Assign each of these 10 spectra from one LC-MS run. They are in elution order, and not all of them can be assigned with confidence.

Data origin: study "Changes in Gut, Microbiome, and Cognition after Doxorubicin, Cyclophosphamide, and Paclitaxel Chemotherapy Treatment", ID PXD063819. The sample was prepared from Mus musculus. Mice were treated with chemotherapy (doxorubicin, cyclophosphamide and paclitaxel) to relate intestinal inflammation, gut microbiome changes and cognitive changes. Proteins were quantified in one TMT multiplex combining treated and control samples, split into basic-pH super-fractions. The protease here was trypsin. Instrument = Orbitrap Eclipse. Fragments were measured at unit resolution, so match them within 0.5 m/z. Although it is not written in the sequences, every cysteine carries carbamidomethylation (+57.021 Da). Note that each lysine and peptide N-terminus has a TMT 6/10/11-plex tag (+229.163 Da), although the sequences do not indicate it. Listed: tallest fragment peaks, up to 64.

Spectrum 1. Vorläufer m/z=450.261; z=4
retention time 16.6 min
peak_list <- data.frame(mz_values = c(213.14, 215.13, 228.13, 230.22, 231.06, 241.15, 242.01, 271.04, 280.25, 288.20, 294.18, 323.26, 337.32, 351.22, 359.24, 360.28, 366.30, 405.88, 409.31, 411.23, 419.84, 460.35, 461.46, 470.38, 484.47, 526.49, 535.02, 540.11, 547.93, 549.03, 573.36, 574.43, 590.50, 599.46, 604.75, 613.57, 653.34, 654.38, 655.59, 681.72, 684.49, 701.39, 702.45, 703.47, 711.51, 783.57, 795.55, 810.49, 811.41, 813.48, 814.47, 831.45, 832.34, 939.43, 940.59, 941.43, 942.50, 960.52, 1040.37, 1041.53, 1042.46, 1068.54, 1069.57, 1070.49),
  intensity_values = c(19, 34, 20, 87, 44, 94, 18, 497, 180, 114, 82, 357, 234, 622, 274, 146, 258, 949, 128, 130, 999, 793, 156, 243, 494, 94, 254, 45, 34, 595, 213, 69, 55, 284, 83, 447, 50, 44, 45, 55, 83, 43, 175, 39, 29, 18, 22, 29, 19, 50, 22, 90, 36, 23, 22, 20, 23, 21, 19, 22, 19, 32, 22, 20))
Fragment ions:
- 288.20: y2
- 359.24: y3
- 460.35: y4
- 573.36: y5
- 702.45: y6
- 831.45: y7
- 960.52: y8
- 294.18: b1^2
- 701.39: b2
- 351.22: b2^2
- 419.84: b3^2
- 484.47: b4^2
- 549.03: b5^2
- 366.30: b5^3
- 613.57: b6^2
- 409.31: b6^3
- 813.48: y7-18
- 942.50: y8-18
- 684.49: b2-17
- 711.51: b8-18^2
- 810.49: a3
- 461.46: y4 13C
- 574.43: y5 13C
- 703.47: y6 13C
- 832.34: y7 13C
Match: KNHEEEITALR (prob. 99%)

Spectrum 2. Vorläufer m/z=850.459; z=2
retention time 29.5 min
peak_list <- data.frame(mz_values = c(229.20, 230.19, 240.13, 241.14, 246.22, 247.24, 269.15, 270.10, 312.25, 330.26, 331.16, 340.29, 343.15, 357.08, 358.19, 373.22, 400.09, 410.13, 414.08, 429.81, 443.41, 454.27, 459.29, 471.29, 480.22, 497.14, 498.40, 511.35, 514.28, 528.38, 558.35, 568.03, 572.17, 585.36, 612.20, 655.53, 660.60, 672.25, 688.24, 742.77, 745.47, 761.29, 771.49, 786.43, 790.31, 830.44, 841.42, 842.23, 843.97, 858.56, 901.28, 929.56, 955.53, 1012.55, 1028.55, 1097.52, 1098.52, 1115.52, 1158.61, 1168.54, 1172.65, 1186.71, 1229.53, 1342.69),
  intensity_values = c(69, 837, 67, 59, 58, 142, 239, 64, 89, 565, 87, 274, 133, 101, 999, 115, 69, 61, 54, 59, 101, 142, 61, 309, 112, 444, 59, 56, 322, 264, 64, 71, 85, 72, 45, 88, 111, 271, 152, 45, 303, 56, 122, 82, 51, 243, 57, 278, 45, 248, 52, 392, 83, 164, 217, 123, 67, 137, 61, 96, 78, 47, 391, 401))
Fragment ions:
- 246.22: y2
- 514.28: y5
- 585.36: y6
- 672.25: y7
- 771.49: y8
- 955.53: y10
- 1012.55: y11
- 1172.65: y12
- 1229.53: y13
- 1342.69: y14
- 358.19: b1
- 471.29: b2
- 528.38: b3
- 688.24: b4
- 745.47: b5
- 858.56: b6
- 929.56: b7
- 1028.55: b8
- 1115.52: b9
- 1186.71: b10
- 229.20: y2-17
- 343.15: y3-17
- 400.09: y4-17
- 454.27: b2-17
- 511.35: b3-17
- 1097.52: b9-18
- 1168.54: b10-18
- 330.26: a1
- 443.41: a2
- 830.44: a6
- 1158.61: a10
Match: QLGCGLAVSAPGNAR (prob. 99%)

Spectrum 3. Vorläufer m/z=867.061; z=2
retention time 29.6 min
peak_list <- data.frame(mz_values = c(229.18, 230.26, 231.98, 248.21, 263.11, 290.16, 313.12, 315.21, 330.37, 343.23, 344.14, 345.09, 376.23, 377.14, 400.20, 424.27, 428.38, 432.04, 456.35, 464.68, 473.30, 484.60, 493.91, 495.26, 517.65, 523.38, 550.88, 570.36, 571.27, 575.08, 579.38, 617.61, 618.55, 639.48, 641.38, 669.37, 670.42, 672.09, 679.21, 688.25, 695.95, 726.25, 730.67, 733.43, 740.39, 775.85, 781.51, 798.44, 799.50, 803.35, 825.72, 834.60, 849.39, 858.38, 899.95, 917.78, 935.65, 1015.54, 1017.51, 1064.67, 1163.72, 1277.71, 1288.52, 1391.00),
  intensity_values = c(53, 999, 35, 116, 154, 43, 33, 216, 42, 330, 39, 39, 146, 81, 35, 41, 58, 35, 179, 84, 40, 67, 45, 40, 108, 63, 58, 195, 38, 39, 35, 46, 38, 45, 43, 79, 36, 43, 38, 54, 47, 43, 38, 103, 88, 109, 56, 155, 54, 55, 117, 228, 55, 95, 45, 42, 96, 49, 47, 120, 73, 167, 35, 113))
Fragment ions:
- 376.23: y1
- 733.43: y2
- 834.60: y3
- 935.65: y4
- 1064.67: y5
- 1163.72: y6
- 1277.71: y7
- 639.48: y7^2
- 1391.00: y8
- 695.95: y8^2
- 343.23: b1
- 456.35: b2
- 570.36: b3
- 669.37: b4
- 798.44: b5
- 781.51: b5-17
- 315.21: a1
- 428.38: a2
- 858.38: precursor-18^2
- 571.27: b3 13C
- 670.42: b4 13C
- 799.50: b5 13C
Match: LINVETTKK (prob. 99%)

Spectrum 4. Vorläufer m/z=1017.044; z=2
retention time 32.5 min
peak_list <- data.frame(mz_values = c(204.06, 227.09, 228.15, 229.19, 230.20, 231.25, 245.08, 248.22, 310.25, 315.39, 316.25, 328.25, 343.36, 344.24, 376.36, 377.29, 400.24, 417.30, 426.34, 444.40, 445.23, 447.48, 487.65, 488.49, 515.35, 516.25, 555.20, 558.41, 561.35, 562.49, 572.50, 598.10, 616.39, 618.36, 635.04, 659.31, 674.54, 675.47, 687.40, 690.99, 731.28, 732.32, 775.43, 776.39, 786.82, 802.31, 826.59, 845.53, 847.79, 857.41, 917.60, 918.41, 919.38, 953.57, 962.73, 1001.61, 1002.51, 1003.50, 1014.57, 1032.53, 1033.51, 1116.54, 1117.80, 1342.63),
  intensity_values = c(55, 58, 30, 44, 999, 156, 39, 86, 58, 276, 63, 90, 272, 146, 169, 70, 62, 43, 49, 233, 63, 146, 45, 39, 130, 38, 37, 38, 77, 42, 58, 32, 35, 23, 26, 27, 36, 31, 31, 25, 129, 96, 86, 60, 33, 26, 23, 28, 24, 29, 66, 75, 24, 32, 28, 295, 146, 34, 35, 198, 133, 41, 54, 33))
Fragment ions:
- 376.36: y1
- 447.48: y2
- 561.35: y3
- 674.54: y4
- 775.43: y5
- 1001.61: y7
- 1116.54: y8
- 343.36: b1
- 444.40: b2
- 515.35: b3
- 616.39: b4
- 731.28: b5
- 802.31: b6
- 917.60: b7
- 1032.53: b8
- 426.34: b2-18
- 1014.57: b8-18
- 315.39: a1
- 445.23: b2 13C
- 516.25: b3 13C
- 1002.51: y7 13C
- 1033.51: b8 13C
Match: ITATDADDPETLNAK (prob. 99%)

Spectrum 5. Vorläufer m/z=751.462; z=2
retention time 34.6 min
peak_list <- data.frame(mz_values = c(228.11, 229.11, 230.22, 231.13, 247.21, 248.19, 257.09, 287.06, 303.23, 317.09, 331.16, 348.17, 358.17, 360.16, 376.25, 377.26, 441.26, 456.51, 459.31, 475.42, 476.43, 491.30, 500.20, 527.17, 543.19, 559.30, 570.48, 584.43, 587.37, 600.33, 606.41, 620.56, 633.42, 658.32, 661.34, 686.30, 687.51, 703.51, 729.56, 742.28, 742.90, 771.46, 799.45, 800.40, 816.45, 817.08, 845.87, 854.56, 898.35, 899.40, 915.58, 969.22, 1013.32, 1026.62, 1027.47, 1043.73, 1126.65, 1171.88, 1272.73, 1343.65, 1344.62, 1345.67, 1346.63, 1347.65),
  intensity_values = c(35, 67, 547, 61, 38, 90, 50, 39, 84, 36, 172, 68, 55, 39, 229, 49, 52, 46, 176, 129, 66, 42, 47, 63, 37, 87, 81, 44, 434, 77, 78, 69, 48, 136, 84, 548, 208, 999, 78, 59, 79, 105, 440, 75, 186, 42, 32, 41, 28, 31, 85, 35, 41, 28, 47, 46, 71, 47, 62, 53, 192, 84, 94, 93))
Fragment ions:
- 376.25: y1
- 475.42: y2
- 606.41: y3
- 703.51: y4
- 816.45: y5
- 915.58: y6
- 1043.73: y7
- 331.16: b1
- 459.31: b2
- 587.37: b3
- 686.30: b4
- 799.45: b5
- 1027.47: b7
- 1126.65: b8
- 358.17: y1-18
- 1026.62: y7-17
- 441.26: b2-18
- 303.23: a1
- 559.30: a3
- 658.32: a4
- 771.46: a5
- 377.26: y1 13C
- 800.40: b5 13C
Match: TQQVIPMVK (prob. 99%)

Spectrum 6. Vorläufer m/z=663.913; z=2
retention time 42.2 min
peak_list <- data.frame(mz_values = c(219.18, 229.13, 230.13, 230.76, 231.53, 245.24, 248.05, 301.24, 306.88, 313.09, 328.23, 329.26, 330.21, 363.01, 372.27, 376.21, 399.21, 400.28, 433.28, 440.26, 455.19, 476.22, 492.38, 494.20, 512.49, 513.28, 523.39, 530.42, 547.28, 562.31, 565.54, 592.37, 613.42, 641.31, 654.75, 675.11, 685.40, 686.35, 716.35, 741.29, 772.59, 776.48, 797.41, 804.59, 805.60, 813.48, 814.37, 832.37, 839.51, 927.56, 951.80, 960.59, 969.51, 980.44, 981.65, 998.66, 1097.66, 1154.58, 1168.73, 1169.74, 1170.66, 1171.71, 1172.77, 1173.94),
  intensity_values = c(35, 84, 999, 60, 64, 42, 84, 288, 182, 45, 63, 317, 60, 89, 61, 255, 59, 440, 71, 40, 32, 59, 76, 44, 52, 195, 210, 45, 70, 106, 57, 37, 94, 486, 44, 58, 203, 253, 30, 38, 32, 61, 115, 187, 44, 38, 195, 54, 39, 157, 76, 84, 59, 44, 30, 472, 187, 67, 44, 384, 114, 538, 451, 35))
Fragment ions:
- 376.21: y1
- 523.39: y2
- 686.35: y3
- 814.37: y4
- 927.56: y5
- 998.66: y6
- 329.26: b1
- 400.28: b2
- 513.28: b3
- 641.31: b4
- 804.59: b5
- 797.41: y4-17
- 301.24: a1
- 372.27: a2
- 613.42: a4
- 776.48: a5
- 805.60: b5 13C
Match: VALQYFK (prob. 99%)

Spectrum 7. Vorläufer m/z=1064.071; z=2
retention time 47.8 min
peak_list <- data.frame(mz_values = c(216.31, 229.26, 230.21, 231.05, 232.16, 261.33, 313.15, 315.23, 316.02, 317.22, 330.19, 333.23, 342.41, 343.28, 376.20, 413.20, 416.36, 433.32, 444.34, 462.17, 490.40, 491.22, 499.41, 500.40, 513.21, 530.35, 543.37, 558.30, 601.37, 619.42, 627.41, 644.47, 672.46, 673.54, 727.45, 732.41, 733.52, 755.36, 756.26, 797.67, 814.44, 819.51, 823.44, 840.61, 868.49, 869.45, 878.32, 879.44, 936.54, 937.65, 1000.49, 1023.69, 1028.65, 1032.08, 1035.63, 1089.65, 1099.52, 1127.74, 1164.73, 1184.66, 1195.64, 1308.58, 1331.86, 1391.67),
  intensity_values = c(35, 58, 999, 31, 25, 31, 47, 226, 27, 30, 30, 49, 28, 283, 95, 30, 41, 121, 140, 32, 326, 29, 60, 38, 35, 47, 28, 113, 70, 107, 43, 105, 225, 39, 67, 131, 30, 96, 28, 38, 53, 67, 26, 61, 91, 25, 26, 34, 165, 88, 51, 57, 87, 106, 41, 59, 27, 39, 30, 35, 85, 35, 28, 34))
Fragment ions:
- 376.20: y1
- 433.32: y2
- 490.40: y3
- 619.42: y4
- 732.41: y5
- 879.44: y6
- 936.54: y7
- 1035.63: y8
- 1195.64: y9
- 343.28: b1
- 444.34: b2
- 558.30: b3
- 672.46: b4
- 819.51: b5
- 601.37: y4-18
- 315.23: a1
- 530.35: a3
- 644.47: a4
- 491.22: y3 13C
- 673.54: b4 13C
- 733.52: y5 13C
- 937.65: y7 13C
Match: ITNNM(ox)ICVGFLEGGK (prob. 99%)

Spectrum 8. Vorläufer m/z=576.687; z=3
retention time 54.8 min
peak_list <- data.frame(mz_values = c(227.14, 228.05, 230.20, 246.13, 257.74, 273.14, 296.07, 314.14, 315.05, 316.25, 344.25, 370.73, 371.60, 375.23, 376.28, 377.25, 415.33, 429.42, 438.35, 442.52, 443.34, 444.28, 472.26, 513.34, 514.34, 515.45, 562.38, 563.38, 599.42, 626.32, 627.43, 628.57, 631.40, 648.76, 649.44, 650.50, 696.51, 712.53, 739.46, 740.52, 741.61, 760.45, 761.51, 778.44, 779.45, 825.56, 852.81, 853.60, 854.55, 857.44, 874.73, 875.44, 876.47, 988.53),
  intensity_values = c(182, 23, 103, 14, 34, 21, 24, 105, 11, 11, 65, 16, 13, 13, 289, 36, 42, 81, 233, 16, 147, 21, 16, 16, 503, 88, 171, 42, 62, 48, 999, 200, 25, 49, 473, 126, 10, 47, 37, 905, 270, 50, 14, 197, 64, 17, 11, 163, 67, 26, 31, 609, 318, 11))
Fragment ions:
- 376.28: y1
- 562.38: y2
- 649.44: y3
- 778.44: y4
- 875.44: y5
- 438.35: y5^2
- 344.25: b1
- 443.34: b2
- 514.34: b3
- 627.43: b4
- 314.14: b4^2
- 740.52: b5
- 853.60: b6
- 631.40: y3-18
- 760.45: y4-18
- 429.42: y5-18^2
- 415.33: a2
- 377.25: y1 13C
- 444.28: b2 13C
- 515.45: b3 13C
- 563.38: y2 13C
- 628.57: b4 13C
- 650.50: y3 13C
- 741.61: b5 13C
- 761.51: y4-18 13C
- 779.45: y4 13C
- 854.55: b6 13C
- 876.47: y5 13C
Match: NVAILIPESWK (prob. 99%)

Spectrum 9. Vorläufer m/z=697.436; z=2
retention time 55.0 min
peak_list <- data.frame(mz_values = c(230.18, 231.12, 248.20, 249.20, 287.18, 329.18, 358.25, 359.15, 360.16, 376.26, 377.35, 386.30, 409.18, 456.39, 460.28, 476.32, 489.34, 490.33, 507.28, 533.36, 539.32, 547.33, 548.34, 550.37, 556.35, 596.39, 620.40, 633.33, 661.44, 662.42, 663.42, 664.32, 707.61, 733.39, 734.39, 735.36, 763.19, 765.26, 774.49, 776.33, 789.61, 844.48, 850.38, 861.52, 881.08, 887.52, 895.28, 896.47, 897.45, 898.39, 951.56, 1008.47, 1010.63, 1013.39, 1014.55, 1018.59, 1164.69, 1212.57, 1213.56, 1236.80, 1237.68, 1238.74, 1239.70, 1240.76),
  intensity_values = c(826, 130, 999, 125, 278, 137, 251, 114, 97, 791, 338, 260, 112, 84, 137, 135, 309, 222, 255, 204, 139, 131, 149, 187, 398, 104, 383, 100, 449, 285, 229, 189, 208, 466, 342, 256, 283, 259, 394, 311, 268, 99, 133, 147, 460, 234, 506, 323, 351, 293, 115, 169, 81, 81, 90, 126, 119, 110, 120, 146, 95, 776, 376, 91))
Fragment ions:
- 376.26: y1
- 507.28: y2
- 620.40: y3
- 733.39: y4
- 861.52: y5
- 1008.47: y6
- 287.18: b1
- 386.30: b2
- 533.36: b3
- 661.44: b4
- 774.49: b5
- 887.52: b6
- 1018.59: b7
- 489.34: y2-18
- 844.48: y5-17
- 358.25: a2 or y1-18
Match: GVFQILMK (prob. 99%)

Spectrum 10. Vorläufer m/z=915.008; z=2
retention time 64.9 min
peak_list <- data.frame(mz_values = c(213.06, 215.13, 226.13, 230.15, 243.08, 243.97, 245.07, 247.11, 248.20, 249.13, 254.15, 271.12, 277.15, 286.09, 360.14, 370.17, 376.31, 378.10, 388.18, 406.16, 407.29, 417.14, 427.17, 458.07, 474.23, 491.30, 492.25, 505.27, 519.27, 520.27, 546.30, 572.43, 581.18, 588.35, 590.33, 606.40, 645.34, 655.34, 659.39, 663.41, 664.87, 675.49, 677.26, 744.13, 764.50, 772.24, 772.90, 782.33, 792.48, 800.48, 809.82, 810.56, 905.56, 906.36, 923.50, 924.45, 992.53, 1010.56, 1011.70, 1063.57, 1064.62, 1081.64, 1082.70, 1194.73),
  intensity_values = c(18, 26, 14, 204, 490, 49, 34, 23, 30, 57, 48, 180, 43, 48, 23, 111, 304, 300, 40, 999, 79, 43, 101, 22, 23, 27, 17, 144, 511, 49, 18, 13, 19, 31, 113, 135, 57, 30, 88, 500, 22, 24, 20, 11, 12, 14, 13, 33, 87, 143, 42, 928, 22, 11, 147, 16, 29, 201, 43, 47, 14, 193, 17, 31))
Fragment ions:
- 376.31: y1
- 505.27: y2
- 474.23: b2
- 588.35: b3
Match: MLNHVLNICEK (prob. 40%) or none of these (prob. 60%)